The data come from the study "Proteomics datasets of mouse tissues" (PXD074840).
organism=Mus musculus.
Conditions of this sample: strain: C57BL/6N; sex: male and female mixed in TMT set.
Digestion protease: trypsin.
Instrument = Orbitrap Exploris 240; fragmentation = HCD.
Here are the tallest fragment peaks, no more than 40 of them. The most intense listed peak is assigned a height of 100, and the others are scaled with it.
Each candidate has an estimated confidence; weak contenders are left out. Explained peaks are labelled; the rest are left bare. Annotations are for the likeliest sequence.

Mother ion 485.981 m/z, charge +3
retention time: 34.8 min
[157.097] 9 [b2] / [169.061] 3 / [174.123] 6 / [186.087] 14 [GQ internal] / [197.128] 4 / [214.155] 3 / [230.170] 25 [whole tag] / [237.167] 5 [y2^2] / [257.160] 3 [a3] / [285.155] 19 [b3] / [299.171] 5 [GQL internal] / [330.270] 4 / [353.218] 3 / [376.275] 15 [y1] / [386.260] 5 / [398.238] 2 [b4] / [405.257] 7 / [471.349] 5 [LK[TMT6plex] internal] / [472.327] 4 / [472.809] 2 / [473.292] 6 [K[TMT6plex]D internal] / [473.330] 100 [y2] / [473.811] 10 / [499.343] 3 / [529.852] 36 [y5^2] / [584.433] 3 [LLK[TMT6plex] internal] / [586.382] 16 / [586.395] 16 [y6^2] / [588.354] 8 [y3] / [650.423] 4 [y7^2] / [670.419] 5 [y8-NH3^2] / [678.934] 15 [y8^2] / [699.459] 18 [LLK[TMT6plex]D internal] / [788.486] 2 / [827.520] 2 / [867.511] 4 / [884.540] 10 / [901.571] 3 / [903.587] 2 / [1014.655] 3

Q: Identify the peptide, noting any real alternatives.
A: VGQLLK[TMT6plex]DPK[TMT6plex]
Match probability: 0.99

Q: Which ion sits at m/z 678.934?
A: m/z 678.934 is y8^2: the last 8 residues (GQLLKDPK), charge 2+.

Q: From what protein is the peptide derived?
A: ATP synthase peripheral stalk subunit OSCP, mitochondrial (Atp5po, Q9DB20), residues 65 to 73.